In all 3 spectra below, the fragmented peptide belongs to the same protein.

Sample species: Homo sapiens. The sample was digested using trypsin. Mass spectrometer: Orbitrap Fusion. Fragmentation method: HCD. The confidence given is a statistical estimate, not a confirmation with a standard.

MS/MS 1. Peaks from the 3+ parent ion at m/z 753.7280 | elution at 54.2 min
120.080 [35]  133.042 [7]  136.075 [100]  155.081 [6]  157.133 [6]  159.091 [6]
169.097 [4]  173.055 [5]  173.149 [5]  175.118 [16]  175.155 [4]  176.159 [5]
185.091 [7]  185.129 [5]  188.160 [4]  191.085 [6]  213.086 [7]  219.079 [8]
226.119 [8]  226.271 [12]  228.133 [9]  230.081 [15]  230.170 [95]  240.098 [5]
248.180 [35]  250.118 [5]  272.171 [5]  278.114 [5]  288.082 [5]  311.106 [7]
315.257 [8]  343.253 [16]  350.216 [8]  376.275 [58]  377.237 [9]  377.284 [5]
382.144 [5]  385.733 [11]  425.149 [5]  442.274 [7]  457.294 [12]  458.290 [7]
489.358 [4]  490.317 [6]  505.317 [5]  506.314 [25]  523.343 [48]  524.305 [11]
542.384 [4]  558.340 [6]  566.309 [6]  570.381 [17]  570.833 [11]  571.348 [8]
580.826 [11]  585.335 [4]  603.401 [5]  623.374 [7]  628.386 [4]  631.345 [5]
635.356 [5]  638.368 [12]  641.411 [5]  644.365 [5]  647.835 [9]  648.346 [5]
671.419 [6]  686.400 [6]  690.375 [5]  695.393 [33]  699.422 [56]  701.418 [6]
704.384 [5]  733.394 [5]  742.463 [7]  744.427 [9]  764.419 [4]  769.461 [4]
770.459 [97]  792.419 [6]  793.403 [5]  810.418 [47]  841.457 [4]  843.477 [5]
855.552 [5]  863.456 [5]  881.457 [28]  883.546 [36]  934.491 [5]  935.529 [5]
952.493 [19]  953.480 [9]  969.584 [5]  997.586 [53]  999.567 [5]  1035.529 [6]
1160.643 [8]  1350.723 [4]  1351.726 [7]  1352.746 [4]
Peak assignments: 376.275 is y1; 523.343 is y2; 638.368 is y3; 695.393 is y4; 810.418 is y5; 881.457 is y6; 952.493 is y7; 343.253 is b1; 457.294 is b2; 570.381 is b3; 699.422 is b4; 770.459 is b5; 883.546 is b6; 997.586 is b7; 1160.643 is b8; 506.314 is y2-NH3; 934.491 is y7-H2O; 1035.529 is y8-CH4SO; 315.257 is a1; 542.384 is a3; 742.463 is a5; 855.552 is a6; 969.584 is a7; 157.133 is int(AI-CO); 173.055 is int(DG); 185.129 is int(AI); 191.085 is int(M(+15.99)A-CO); 219.079 is int(M(+15.99)A); 228.133 is int(NL); 250.118 is int(NY-CO); 278.114 is int(NY); 288.082 is int(DGD); 311.106 is int(YM(+15.99)); 382.144 is int(YM(+15.99)A); 425.149 is int(NYM(+15.99)); 120.080 is imm F; 136.075 is imm Y; 230.170 is whole tag
Rank 1: (+229.16)-LNLEAINYM(+15.99)AADGDFK(+229.16) (prob. 0.99)

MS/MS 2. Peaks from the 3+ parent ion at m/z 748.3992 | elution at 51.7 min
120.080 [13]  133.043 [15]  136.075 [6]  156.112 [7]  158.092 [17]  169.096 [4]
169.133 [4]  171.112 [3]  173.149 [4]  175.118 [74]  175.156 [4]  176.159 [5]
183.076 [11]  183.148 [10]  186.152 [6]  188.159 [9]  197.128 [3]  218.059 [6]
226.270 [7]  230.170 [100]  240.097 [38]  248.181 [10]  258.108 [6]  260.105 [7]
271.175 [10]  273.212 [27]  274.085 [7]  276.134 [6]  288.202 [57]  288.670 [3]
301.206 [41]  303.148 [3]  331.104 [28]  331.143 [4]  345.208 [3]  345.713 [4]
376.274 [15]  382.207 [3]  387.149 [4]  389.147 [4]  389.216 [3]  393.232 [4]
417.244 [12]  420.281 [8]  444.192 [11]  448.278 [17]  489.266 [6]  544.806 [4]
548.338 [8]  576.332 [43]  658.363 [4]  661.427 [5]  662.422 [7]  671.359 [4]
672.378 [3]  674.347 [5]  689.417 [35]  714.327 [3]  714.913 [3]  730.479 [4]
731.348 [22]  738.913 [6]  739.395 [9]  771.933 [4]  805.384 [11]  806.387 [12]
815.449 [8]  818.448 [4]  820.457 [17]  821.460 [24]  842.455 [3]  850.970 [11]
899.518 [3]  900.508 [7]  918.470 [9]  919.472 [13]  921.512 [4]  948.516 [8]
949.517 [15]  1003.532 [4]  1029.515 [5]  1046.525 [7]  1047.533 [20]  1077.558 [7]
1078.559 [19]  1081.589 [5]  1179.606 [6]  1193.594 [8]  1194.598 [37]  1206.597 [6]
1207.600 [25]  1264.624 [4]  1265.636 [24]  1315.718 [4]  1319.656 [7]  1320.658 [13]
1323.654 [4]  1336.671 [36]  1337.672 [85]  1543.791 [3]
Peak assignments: 175.118 is y1; 288.202 is y2; 731.348 is y6; 544.806 is y7++; 1315.718 is y9; 658.363 is y9++; 714.913 is y10++; 771.933 is y11++; 815.449 is y12++; 850.970 is y13++; 900.508 is y14++; 274.085 is b2; 331.104 is b3; 444.192 is b4; 158.092 is y1-NH3; 271.175 is y2-NH3; 714.327 is y6-NH3; 842.455 is y13-NH3++; 331.143 is int(C(+57.02)GL); 133.043 is imm C(cam); 230.170 is whole tag
Rank 1: (+42.01)-AC(+57.02)GLVASNLNLK(+229.16)PGEC(+57.02)LR (prob. 0.95)

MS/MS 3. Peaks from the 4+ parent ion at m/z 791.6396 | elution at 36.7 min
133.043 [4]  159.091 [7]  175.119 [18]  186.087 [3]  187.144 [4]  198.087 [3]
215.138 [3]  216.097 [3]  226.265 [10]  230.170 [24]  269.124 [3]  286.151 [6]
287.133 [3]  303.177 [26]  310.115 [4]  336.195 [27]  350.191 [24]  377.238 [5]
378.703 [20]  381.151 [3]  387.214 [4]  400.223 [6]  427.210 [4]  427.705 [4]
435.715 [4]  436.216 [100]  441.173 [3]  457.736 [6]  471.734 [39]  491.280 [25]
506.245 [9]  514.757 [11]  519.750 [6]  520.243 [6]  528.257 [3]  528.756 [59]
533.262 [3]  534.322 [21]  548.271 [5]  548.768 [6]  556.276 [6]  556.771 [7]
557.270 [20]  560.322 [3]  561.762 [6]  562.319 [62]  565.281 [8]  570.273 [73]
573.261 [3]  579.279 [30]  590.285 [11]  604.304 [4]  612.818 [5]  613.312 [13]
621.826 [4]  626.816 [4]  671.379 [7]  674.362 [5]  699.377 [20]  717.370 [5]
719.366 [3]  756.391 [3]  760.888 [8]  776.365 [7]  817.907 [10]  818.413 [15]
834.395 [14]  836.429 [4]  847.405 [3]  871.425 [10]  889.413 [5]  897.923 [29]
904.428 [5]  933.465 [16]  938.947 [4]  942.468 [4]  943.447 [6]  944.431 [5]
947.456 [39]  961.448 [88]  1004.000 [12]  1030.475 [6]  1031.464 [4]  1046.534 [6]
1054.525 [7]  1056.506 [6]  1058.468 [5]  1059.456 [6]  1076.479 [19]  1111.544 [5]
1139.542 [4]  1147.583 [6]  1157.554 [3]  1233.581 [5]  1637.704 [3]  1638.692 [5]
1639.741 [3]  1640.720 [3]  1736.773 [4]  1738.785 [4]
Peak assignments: 175.119 is y1; 303.177 is y2; 533.262 is y4; 590.285 is y5; 776.365 is y6; 847.405 is y7; 904.428 is y8; 961.448 is y9; 1076.479 is y10; 717.370 is y11++; 760.888 is y12++; 817.907 is y13++; 897.923 is y14++; 947.456 is y15++; 1004.000 is y16++; 1054.525 is y17++; 1111.544 is y18++; 377.238 is b1; 491.280 is b2; 562.319 is b3; 699.377 is b4; 350.191 is b4++; 756.391 is b5; 378.703 is b5++; 871.425 is b6; 436.216 is b6++; 942.468 is b7; 471.734 is b7++; 1056.506 is b8; 528.756 is b8++; 1157.554 is b9; 579.279 is b9++; 286.151 is y2-NH3; 573.261 is y5-NH3; 287.133 is y5-NH3++; 1058.468 is y10-H2O; 1059.456 is y10-NH3; 889.413 is y14-NH3++; 938.947 is y15-NH3++; 427.210 is b6-H2O++; 427.705 is b6-NH3++; 519.750 is b8-H2O++; 520.243 is b8-NH3++; 1139.542 is b9-H2O; 570.273 is b9-H2O++; 626.816 is b10-H2O++; 534.322 is a3; 671.379 is a4; 186.087 is int(NA); 187.144 is int(TI-CO); 198.087 is int(NT-H2O); 215.138 is int(TI); 216.097 is int(NT); 310.115 is int(HGD); 381.151 is int(AHGD); 560.322 is int(SK(+229.16)D); 674.362 is int(NSK(+229.16)D); 719.366 is int(C(+57.02)NSK(+229.16)); 133.043 is imm C(cam); 159.091 is imm W; 230.170 is whole tag; 818.413 is y13++ isotope
Rank 1: (+229.16)-FNAHGDANTIVC(+57.02)NSK(+229.16)DGGAWGTEQR (prob. 0.99)

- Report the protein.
  Galectin-1 (LGALS1, P09382).

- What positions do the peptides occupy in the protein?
  ACGLVASNLNLKPGECLR (2-19), FNAHGDANTIVCNSKDGGAWGTEQR (50-74), LNLEAINYMAADGDFK (113-128).

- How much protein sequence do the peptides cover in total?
  Together they cover 59 out of 135 residues (44%).